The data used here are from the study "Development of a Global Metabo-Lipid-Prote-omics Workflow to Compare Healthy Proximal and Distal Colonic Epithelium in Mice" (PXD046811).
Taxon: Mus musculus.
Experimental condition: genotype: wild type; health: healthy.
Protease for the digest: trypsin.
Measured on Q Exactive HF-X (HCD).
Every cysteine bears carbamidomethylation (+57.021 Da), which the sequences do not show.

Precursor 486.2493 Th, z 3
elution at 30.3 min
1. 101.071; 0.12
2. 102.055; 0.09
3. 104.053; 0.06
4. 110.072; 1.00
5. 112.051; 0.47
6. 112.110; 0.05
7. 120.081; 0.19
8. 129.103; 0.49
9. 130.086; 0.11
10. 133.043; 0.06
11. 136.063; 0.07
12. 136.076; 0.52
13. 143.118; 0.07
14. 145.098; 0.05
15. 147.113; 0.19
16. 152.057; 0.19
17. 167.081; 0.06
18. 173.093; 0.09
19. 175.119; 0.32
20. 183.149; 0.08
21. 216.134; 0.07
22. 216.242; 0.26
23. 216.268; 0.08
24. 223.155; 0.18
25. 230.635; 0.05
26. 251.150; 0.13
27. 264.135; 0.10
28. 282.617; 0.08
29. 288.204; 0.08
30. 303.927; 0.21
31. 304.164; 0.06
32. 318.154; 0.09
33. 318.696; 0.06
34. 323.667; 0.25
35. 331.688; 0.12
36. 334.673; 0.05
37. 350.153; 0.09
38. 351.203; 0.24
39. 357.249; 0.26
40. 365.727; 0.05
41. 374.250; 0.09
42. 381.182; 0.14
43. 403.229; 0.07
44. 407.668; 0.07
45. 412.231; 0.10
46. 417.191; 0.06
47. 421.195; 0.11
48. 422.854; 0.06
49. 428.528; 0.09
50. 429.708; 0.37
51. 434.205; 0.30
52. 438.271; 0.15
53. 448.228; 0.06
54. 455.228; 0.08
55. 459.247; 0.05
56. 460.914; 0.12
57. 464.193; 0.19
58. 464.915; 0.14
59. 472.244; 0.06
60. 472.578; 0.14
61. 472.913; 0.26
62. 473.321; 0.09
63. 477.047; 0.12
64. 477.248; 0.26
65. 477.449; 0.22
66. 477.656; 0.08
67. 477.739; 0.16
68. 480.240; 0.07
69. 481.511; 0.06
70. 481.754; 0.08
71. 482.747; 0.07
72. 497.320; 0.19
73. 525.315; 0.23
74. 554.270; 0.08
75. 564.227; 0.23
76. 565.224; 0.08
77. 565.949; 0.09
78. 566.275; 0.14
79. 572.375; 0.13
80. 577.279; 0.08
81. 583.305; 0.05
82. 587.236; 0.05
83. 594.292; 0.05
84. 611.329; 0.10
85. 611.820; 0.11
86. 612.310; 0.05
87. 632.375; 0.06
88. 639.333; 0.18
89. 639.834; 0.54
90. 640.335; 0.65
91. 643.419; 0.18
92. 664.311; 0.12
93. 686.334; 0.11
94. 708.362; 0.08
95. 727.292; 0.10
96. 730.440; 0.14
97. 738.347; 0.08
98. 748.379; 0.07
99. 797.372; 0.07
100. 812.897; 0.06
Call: MREM[+15.9949]YSASKPLK
P(correct): 0.90
Close rivals: M[+15.9949]REMYSASKPLK (0.05)
Same sequence; the site is what is uncertain.
Modifications: oxidation on M4; Elemental formula: C62H105N17O19S2; Calculated monoisotopic mass: 1455.7214 Da; Error: +3.2 ppm; Intensity explained: 21%; Precursor neutral mass: 1455.726 Da
Peaks accounted for for the leading candidate:
102.055	imm(E)
104.053	imm(M)
129.103	y1-H2O
130.086	y1-NH3
136.063	b2-NH3²⁺
136.076	imm(Y)
147.113	y1
282.617	b4²⁺
357.249	y3
365.727	y7²⁺
407.668	b6²⁺
417.191	b3
464.915	p-CH4SO³⁺
480.240	p-H2O³⁺
564.227	b4
572.375	y5
643.419	y6
727.292	b5
730.440	y7